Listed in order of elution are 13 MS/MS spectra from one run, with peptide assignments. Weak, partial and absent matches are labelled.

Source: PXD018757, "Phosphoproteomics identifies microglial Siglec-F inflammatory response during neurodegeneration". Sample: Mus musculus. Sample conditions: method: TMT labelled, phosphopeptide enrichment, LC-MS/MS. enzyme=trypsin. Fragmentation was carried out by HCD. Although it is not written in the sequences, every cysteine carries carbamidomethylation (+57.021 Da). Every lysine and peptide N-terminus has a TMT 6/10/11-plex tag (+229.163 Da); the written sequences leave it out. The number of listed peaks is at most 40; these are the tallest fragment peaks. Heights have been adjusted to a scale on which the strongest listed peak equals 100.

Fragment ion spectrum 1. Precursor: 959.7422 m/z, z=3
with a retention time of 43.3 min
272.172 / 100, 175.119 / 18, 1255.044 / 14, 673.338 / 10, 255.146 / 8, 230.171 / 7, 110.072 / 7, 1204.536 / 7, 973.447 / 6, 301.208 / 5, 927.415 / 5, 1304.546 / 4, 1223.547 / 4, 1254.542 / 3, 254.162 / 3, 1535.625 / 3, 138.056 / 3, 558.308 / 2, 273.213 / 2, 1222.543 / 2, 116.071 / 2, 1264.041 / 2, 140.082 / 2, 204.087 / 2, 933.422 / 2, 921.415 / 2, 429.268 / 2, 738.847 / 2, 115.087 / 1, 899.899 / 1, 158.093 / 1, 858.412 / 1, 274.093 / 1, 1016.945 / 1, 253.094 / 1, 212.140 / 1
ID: AQEDGQDSEDGPRGGSS[Phospho]EELHDPR, 0.45; or AQEDGQDSEDGPRGGS[Phospho]SEELHDPR, 0.45
Localization is not certain.
Neutral mass: 2876.205 Da
Ions assigned, assuming the first: {"y2": 272.172, "y1": 175.119, "b4": 673.338, "y2-NH3": 255.146, "whole tag": 230.171, "Imm-H": 110.072, "b7": 973.447, "b1": 301.208, "b10": 1304.546, "b22-H3PO4 2+": 1254.542, "y2-H2O": 254.162, "b3": 558.308, "a1": 273.213, "b2": 429.268, "y1-NH3": 158.093, "b6": 858.412, "int(HD)": 253.094}

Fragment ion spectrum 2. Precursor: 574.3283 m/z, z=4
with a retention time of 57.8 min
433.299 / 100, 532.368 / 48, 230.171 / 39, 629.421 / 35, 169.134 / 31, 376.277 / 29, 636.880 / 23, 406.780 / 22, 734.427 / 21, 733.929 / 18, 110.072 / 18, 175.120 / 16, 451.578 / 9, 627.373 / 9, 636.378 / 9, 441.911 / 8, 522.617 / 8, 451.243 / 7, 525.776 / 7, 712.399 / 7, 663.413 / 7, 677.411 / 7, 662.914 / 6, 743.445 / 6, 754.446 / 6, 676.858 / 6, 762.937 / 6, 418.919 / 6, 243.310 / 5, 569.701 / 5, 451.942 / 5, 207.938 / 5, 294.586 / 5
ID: KRS[Phospho]PTENVNTPVGK, 0.98
Modified residues: phosphorylation on S3 | Neutral mass: 2293.284 Da
Ions assigned: {"y2": 433.299, "y3": 532.368, "whole tag": 230.171, "y4": 629.421, "y1": 376.277, "b3-H3PO4 2+": 406.780, "b9-H3PO4 2+ M+1": 734.427, "b9-H3PO4 2+": 733.929, "b7 3+ M+1": 451.578, "b7-H3PO4 2+": 627.373, "b7 3+": 451.243}

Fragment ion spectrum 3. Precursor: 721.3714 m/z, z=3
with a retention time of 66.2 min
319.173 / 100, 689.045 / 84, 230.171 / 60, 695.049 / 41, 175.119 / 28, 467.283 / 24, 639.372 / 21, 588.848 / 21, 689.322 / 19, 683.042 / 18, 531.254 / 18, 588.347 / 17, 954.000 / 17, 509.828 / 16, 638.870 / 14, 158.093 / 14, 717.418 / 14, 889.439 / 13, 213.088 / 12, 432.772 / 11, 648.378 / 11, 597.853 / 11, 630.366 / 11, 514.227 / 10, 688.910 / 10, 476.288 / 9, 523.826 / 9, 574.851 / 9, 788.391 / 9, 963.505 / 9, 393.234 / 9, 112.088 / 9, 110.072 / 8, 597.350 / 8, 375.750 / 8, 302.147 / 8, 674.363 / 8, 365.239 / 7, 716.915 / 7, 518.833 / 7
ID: YKNS[Phospho]LETVGTPDSGR, 0.99
Modified residues: phosphorylation on S4 | Neutral mass: 2161.092 Da
Ions assigned: {"y3": 319.173, "whole tag": 230.171, "y1": 175.119, "b4-H3PO4 2+": 467.283, "b7-H3PO4 2+ M+1": 639.372, "b6-H3PO4 2+ M+1": 588.848, "y7": 689.322, "y5": 531.254, "b6-H3PO4 2+": 588.347, "b7-H3PO4 2+": 638.870, "y1-NH3": 158.093, "y9": 889.439, "int(PD)": 213.088, "b3 2+": 432.772, "y5-NH3": 514.227, "b5-H3PO4 2+": 523.826, "y8": 788.391, "b1": 393.234, "Imm-R-NH3": 112.088, "b2 2+": 375.750, "y3-NH3": 302.147, "a1": 365.239, "b9-H3PO4 2+": 716.915}

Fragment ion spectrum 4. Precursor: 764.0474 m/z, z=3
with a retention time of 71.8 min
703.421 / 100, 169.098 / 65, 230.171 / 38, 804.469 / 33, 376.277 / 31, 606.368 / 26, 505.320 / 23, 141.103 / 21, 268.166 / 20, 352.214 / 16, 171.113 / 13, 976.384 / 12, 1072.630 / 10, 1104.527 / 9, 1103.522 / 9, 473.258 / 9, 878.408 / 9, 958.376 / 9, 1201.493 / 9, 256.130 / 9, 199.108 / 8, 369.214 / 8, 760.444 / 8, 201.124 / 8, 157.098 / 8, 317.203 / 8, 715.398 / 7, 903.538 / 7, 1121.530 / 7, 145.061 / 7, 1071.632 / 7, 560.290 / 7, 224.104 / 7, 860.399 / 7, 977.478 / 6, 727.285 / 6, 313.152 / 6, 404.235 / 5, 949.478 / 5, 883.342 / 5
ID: SSS[Phospho]SSSSGVGSPAVTPTEK, 0.60; or SSSS[Phospho]SSSGVGSPAVTPTEK, 0.20; or SSSSS[Phospho]SSGVGSPAVTPTEK, 0.10
Localization is not certain.
Neutral mass: 2289.120 Da
Ions assigned, assuming the first: {"y4": 703.421, "int(PA)": 169.098, "whole tag": 230.171, "y5": 804.469, "y1": 376.277, "y3": 606.368, "y2": 505.320, "int(PA-CO)": 141.103, "int(PAV)": 268.166, "y4 2+": 352.214, "int(AV)": 171.113, "b8": 976.384, "b3-H3PO4": 473.258, "b8-H3PO4": 878.408, "b8-H2O": 958.376, "b11-H2O": 1201.493, "int(SPA)": 256.130, "int(TP)": 199.108, "int(PAVT)": 369.214, "int(VT)": 201.124, "int(GV)": 157.098, "b1": 317.203, "y6": 903.538, "b11-H3PO4": 1121.530, "int(SG)": 145.061, "y8": 1071.632, "b4-H3PO4": 560.290, "b9-H3PO4": 977.478, "b5-H2O": 727.285, "int(GSPA)": 313.152, "b2": 404.235}

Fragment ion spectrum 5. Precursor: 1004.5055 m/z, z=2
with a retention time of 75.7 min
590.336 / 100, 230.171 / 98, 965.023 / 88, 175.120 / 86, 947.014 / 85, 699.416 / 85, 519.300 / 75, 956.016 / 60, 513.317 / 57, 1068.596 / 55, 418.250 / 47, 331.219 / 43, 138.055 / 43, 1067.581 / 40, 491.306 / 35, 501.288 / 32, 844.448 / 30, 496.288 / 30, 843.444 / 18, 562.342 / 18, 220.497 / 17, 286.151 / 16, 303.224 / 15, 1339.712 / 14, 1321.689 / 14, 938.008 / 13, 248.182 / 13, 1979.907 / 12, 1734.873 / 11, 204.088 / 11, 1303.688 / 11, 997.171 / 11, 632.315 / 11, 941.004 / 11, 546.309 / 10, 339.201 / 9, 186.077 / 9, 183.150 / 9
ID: TSTAPSS[Phospho]PGVDSVPLQR, 0.75; or TSTAPS[Phospho]SPGVDSVPLQR, 0.20
Localization is not certain.
Neutral mass: 2006.996 Da
Ions assigned, assuming the first: {"b4": 590.336, "whole tag": 230.171, "y1": 175.120, "y6": 699.416, "b3": 519.300, "y4": 513.317, "b2": 418.250, "b1": 331.219, "y10": 1067.581, "a3": 491.306, "b3-H2O": 501.288, "y4-NH3": 496.288, "b7-H3PO4": 843.444, "a4": 562.342, "y2-NH3": 286.151, "a1": 303.224, "int(PLQ)": 339.201}

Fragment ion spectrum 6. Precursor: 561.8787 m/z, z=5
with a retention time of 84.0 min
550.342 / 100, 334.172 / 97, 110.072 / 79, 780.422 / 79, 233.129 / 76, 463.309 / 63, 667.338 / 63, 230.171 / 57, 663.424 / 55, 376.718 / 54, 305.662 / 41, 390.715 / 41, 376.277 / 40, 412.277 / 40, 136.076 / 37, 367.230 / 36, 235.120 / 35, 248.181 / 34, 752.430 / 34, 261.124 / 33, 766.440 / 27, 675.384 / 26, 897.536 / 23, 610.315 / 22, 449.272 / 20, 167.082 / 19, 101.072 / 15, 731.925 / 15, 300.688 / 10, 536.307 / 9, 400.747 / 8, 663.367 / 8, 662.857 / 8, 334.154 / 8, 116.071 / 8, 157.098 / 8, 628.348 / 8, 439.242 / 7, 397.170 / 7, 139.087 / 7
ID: HQDGLPYIDDS[Phospho]PSSSPHLSSK, 0.75; or HQDGLPY[Phospho]IDDSPSSSPHLSSK, 0.05; or HQDGLPYIDDSPSSS[Phospho]PHLSSK, 0.05
Localization is not certain.
Neutral mass: 2804.357 Da
Ions assigned, assuming the first: {"y3": 550.342, "b4 2+": 334.172, "Imm-H": 110.072, "b5": 780.422, "int(PY-CO)": 233.129, "y2": 463.309, "b4": 667.338, "whole tag": 230.171, "y4": 663.424, "b3 2+": 305.662, "b5 2+": 390.715, "y1": 376.277, "Imm-Y": 136.076, "b1": 367.230, "int(PH)": 235.120, "a5": 752.430, "int(PY)": 261.124, "y6": 897.536, "b3": 610.315, "y6 2+": 449.272, "Imm-Q": 101.072, "y8 2+": 536.307, "y5 2+": 400.747, "y11-H3PO4 2+": 662.857, "y10 2+": 628.348, "b6 2+": 439.242}

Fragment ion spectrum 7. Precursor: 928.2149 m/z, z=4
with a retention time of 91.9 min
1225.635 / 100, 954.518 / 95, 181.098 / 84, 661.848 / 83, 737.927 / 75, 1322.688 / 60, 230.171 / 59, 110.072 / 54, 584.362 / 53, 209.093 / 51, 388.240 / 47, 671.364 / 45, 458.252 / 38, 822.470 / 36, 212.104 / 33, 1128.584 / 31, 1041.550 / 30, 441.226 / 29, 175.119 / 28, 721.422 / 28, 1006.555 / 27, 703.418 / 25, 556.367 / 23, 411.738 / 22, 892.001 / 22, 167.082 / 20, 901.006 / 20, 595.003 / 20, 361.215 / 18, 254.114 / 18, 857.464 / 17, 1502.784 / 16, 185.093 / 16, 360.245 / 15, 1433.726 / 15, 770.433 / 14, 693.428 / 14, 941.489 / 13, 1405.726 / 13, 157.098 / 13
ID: GTPVHTPKES[Phospho]PAGTPNPT[Phospho]PPSSPSVGGVPWR, 0.95
Modified residues: phosphorylation on S10 and phosphorylation on T18 | Neutral mass: 3708.830 Da
Ions assigned: {"y12": 1225.635, "y9": 954.518, "y13 2+": 661.848, "b10-H3PO4 2+": 737.927, "y13": 1322.688, "whole tag": 230.171, "Imm-H": 110.072, "b4": 584.362, "b2": 388.240, "y6": 671.364, "y3": 458.252, "b6": 822.470, "int(PN)": 212.104, "y11": 1128.584, "y10": 1041.550, "y3-NH3": 441.226, "y1": 175.119, "b5": 721.422, "b16-H3PO4 2+": 1006.555, "b9 2+": 703.418, "a4": 556.367, "b6 2+": 411.738, "int(PS-H2O)": 167.082, "b14-H3PO4 2+": 901.006, "b5 2+": 361.215, "y8": 857.464, "y15-H3PO4": 1502.784, "int(PS)": 185.093, "a2": 360.245, "y7": 770.433, "a5": 693.428, "b14-NH3 2+": 941.489, "y14-H3PO4": 1405.726, "int(VG)": 157.098}

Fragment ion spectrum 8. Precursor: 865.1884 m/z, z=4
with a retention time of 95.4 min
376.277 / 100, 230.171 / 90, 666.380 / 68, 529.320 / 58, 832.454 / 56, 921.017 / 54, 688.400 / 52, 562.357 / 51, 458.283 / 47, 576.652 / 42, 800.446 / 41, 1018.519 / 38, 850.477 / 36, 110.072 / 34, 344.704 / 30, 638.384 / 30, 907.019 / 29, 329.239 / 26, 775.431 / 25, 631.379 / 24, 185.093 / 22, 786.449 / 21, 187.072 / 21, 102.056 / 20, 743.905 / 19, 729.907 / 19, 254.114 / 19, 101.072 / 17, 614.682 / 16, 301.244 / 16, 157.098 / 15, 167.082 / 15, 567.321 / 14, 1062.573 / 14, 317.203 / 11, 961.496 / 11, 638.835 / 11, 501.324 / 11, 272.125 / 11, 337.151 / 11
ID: VEAHPENNRPIIQIPSSTEGEGSGS[Phospho]WK, 0.99
Modified residues: phosphorylation on S25 | Neutral mass: 3456.724 Da
Ions assigned: {"y1": 376.277, "whole tag": 230.171, "b4": 666.380, "b3": 529.320, "y6-H3PO4": 832.454, "b14 2+": 921.017, "y4-H3PO4": 688.400, "y2": 562.357, "b2": 458.283, "b13 3+": 576.652, "b12 2+": 800.446, "y8-H3PO4": 1018.519, "Imm-H": 110.072, "y4-H3PO4 2+": 344.704, "a4": 638.384, "b1": 329.239, "y5-H3PO4": 775.431, "y3-H3PO4": 631.379, "int(PS)": 185.093, "int(EG)": 187.072, "Imm-E": 102.056, "b11 2+": 743.905, "int(PSS-H2O)": 254.114, "Imm-Q": 101.072, "a1": 301.244, "int(PS-CO)": 157.098, "int(PS-H2O)": 167.082, "y7-H3PO4": 961.496, "b9 2+": 638.835, "a3": 501.324, "int(PSS)": 272.125}

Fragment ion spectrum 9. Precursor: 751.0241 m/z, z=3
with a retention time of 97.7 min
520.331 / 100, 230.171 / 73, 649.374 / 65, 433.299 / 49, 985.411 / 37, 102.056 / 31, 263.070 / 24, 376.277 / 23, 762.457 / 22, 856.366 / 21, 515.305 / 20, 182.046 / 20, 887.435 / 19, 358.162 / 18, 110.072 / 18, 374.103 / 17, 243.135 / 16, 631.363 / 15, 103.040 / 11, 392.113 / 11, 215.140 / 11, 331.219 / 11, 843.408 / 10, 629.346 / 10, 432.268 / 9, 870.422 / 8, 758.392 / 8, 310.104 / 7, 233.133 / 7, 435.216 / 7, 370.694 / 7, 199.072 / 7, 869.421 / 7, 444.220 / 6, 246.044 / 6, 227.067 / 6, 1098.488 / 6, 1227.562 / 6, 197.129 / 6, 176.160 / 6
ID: TTT[Phospho]NEELEDM[Oxidation]LESGK, 0.95
Modified residues: phosphorylation on T3 and oxidation on M10 | Neutral mass: 2250.050 Da
Ions assigned: {"y3": 520.331, "whole tag": 230.171, "y4": 649.374, "y2": 433.299, "b6": 985.411, "Imm-E": 102.056, "int(DM[Oxidation])": 263.070, "y1": 376.277, "y5": 762.457, "b5": 856.366, "b3-H3PO4": 515.305, "b6-H3PO4": 887.435, "int(LED)": 358.162, "int(EDM[Oxidation]-H2O)": 374.103, "int(EL)": 243.135, "y4-H2O": 631.363, "int(EDM[Oxidation])": 392.113, "int(EL-CO)": 215.140, "b1": 331.219, "b4-H3PO4": 629.346, "b2": 432.268, "b5-H3PO4": 758.392, "b7": 1098.488}

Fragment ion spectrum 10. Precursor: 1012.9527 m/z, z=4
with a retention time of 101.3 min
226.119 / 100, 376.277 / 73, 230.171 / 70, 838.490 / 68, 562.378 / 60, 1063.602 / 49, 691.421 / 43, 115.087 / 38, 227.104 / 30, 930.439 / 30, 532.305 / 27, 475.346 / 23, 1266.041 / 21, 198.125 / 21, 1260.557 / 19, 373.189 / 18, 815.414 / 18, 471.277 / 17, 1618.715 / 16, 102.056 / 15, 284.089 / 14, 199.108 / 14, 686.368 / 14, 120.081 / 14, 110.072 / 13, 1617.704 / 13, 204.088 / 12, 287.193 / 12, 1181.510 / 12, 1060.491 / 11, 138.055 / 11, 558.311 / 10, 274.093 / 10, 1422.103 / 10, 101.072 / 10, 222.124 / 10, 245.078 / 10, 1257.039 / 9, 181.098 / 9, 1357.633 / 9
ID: GPSSQEDESGGLEDSPDRGACST[Phospho]PEMPQFESVK, 0.40; or GPSSQEDESGGLEDS[Phospho]PDRGACSTPEMPQFESVK, 0.35; or GPSSQEDESGGLEDSPDRGACS[Phospho]TPEMPQFESVK, 0.15
Localization is not certain.
Neutral mass: 4047.782 Da
Ions assigned, assuming the first: {"int(PQ)": 226.119, "y1": 376.277, "whole tag": 230.171, "y5": 838.490, "y3": 562.378, "y7": 1063.602, "y4": 691.421, "int(PE)": 227.104, "b7": 930.439, "y7 2+": 532.305, "y2": 475.346, "b23-H3PO4 2+": 1266.041, "int(PQ-CO)": 198.125, "b11": 1260.557, "int(PQF)": 373.189, "b6": 815.414, "b3": 471.277, "b14 M+1": 1618.715, "Imm-E": 102.056, "int(PE-CO)": 199.108, "b5": 686.368, "Imm-F": 120.081, "b14": 1617.704, "b1": 287.193, "b4": 558.311, "Imm-Q": 101.072, "int(ED)": 245.078}

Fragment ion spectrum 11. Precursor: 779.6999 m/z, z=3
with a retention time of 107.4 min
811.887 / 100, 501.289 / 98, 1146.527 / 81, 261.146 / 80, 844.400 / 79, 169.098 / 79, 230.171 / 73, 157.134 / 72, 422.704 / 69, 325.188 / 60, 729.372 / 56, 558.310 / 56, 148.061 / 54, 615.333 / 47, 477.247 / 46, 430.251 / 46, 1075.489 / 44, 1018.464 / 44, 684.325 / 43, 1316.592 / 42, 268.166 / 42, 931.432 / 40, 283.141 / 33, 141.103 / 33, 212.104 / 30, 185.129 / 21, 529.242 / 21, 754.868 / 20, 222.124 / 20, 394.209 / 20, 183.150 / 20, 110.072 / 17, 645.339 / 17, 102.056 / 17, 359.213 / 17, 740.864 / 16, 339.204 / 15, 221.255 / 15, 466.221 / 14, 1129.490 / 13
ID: EAAGGNDSSGATS[Phospho]PINPAVALE, 0.90; or EAAGGNDSSGAT[Phospho]SPINPAVALE, 0.05
Localization is not certain.
Modified residues: phosphorylation on S13 | Neutral mass: 2336.078 Da
Ions assigned, assuming the first: {"b3": 501.289, "b11": 1146.527, "y2": 261.146, "b7": 844.400, "int(PA)": 169.098, "whole tag": 230.171, "int(AL-CO)": 157.134, "int(PIN)": 325.188, "b6": 729.372, "b4": 558.310, "y1": 148.061, "b5": 615.333, "b2": 430.251, "b10": 1075.489, "b9": 1018.464, "b13-H3PO4": 1316.592, "int(PAV)": 268.166, "b8": 931.432, "int(NPA)": 283.141, "int(PA-CO)": 141.103, "int(NP)": 212.104, "int(AL)": 185.129, "Imm-E": 102.056, "b1": 359.213, "int(PAVA)": 339.204, "b11-NH3": 1129.490}

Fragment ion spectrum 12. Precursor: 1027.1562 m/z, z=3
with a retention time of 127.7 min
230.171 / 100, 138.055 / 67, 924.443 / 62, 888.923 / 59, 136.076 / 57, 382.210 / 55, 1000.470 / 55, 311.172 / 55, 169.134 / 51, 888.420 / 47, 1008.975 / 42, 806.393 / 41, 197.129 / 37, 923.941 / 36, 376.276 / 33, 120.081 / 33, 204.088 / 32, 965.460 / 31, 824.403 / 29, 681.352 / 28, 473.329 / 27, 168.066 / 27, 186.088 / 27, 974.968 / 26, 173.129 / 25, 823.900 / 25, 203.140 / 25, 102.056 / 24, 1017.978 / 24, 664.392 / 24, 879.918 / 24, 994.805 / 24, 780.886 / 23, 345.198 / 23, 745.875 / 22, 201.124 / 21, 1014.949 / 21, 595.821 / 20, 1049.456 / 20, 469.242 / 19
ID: DKEETEGNESS[Phospho]EATSPVNAIYSLA, 0.50; or DKEETEGNES[Phospho]SEATSPVNAIYSLA, 0.40
Localization is not certain.
Neutral mass: 3078.447 Da
Ions assigned, assuming the first: {"whole tag": 230.171, "b13-H3PO4 2+ M+1": 924.443, "b12-H3PO4 2+ M+1": 888.923, "Imm-Y": 136.076, "int(PVNA)": 382.210, "int(PVN)": 311.172, "b12-H3PO4 2+": 888.420, "b13-H3PO4 2+": 923.941, "b11-H3PO4 2+ M+1": 824.403, "b8 2+": 681.352, "b11-H3PO4 2+": 823.900, "y2": 203.140, "Imm-E": 102.056, "b15-H3PO4 2+": 1017.978, "b1": 345.198, "b9 2+": 745.875, "b14-NH3 2+": 1014.949, "b6 2+": 595.821}

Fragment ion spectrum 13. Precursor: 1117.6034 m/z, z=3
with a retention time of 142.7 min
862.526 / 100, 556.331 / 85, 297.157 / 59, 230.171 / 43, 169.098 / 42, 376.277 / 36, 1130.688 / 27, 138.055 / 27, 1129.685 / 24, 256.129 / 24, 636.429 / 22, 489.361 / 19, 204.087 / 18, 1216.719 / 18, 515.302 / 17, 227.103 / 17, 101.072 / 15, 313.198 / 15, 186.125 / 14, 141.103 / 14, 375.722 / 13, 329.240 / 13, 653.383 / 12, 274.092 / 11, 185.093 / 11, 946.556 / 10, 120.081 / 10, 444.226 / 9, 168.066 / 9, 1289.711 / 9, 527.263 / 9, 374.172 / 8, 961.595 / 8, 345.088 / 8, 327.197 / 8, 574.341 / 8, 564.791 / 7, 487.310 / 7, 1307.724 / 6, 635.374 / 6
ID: VSAS[Phospho]PPPVTASTPAQFTSVSPAVPEFLK, 0.90
Modified residues: phosphorylation on S4 | Neutral mass: 3349.788 Da
Ions assigned: {"y5": 862.526, "b4-H3PO4": 556.331, "int(PAQ)": 297.157, "whole tag": 230.171, "int(PA)": 169.098, "y1": 376.277, "y8 M+1": 1130.688, "y8": 1129.685, "int(SPA)": 256.129, "y3": 636.429, "y2": 489.361, "y9": 1216.719, "int(PE)": 227.103, "Imm-Q": 101.072, "int(PA-CO)": 141.103, "b1": 329.240, "b5-H3PO4": 653.383, "int(SP)": 185.093, "b8-H3PO4": 946.556, "Imm-F": 120.081, "int(PAQF)": 444.226, "int(PEF)": 374.172, "y6": 961.595, "b3": 487.310}